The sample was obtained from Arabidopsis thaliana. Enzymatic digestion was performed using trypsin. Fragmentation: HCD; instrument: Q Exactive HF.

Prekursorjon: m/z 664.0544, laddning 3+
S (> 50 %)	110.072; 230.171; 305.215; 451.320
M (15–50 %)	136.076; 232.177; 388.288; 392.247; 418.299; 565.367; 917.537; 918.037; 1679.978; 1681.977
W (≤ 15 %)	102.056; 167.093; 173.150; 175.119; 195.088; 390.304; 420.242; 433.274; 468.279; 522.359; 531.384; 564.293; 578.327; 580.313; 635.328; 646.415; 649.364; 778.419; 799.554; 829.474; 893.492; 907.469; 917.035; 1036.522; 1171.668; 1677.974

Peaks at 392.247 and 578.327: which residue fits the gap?
The peaks are 186.080 apart, matching tryptophan (W) with residue mass 186.079.

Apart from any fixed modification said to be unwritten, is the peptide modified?
Yes, the peptide carries a TMTpro tag on the N-terminus, a TMTpro tag on K8 and a TMTpro tag on K9.

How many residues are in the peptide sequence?
9 residues long.

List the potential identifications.
[+304.2071]-SWAEEEAK[+304.2071]K[+304.2071], probability 98%

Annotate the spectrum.
immonium E at 102.056, intact tag at 305.215, b1+ at 392.247, y1+ at 451.320, b2+ at 578.327, b3+ at 649.364